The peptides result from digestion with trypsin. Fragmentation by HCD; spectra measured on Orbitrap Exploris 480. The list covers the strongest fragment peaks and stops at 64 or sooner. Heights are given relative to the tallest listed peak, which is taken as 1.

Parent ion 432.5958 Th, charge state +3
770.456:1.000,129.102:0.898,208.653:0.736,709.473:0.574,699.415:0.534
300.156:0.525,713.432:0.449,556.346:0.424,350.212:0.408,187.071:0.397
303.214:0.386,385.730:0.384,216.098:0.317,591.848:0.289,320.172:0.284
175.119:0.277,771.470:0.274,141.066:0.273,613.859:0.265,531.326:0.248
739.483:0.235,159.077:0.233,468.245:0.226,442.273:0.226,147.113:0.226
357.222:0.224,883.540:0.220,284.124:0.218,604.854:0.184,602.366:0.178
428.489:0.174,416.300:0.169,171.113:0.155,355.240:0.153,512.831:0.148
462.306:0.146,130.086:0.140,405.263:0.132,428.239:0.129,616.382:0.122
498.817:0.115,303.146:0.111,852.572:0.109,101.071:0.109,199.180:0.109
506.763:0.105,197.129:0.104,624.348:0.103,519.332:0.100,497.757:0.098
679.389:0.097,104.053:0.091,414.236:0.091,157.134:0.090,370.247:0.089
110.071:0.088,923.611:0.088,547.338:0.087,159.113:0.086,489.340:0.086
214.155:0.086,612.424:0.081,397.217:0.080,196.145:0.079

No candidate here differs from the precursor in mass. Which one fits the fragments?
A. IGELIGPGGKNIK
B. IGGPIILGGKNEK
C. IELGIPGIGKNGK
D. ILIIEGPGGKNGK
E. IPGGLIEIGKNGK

IGELIGPGGKNIK (A). b and y ions matched in the spectrum: 12 for A, 3 for B, 7 for C, 2 for D and 3 for E.

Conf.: 99%
Peak annotations: 129.102 is y1-H2O; 130.086 is y1-NH3; 147.113 is y1; 171.113 is b2; 300.156 is b3; 357.222 is y7(2+); 385.730 is y8(2+); 442.273 is y9(2+); 498.817 is y10(2+); 591.848 is y12(2+); 616.382 is y6; 713.432 is y7; 770.456 is y8; 883.540 is y9
Looks chimeric with: QLKDMGDKLPADLKR (4+, m/z 432.74): 175.119 is y1; 303.214 is y2; 370.247 is b3; 416.300 is y3; 531.326 is y4; 602.366 is y5; 699.415 is y6